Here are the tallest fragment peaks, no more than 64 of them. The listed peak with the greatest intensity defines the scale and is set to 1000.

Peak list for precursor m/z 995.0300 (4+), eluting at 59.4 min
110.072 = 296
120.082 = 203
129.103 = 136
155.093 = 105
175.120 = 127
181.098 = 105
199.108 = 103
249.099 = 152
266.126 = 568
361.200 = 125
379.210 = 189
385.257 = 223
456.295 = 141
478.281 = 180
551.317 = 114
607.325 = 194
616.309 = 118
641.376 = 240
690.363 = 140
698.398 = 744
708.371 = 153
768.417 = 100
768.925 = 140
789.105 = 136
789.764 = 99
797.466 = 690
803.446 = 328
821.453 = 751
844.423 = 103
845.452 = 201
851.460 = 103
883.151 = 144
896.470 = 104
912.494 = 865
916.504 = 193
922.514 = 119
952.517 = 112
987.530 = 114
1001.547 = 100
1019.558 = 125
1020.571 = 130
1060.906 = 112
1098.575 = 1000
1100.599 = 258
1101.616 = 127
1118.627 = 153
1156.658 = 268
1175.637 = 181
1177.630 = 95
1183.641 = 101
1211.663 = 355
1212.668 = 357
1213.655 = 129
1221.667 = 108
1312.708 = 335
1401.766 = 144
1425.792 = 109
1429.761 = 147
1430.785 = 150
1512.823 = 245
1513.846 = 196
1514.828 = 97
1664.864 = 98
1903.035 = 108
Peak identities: 1098.575 y10 | 912.494 y9 | 821.453 b7 | 698.398 y7 | 797.466 y8 | 266.126 b2 | 1212.668 y23-NH3(2+) | 1211.663 y11 | 1312.708 y12 | 803.446 b7-H2O | 110.072 H immonium | 1156.658 y22(2+) | 1512.823 y14 | 641.376 y6 | 385.257 y3 | 120.082 F immonium | 607.325 b5 | 379.210 b3 | 1175.637 b11 | 478.281 b4 | 1118.627 b10 | 708.371 b6 | 249.099 b2-NH3 | 1430.785 b27-H2O(2+) | 456.295 y4 | 690.363 b6-H2O | 768.925 b14(2+) isotope | 175.120 y1 | 1019.558 b9 | 361.200 b3-H2O | 922.514 b26(3+) | 616.309 internal PTVGFN | 987.530 y19(2+) | 1425.792 y13 | 1903.035 y18 | 181.098 internal PT-H2O | 199.108 internal PT | 768.417 b14(2+) | 1001.547 b9-H2O | 1664.864 b15
Candidate: HQLVETLPTVGFNVEPLKAPGHVSLTLWDVGGQAPLR selected as M+1
Conf.: 75%
Other candidates: HQLVETLPTVGFN(+0.98)VEPLKAPGHVSLTLWDVGGQAPLR (confidence 15%)
The extra dalton could be deamidation or an isotope peak.

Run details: The material is from Homo sapiens. The spectra were recorded with HCD fragmentation.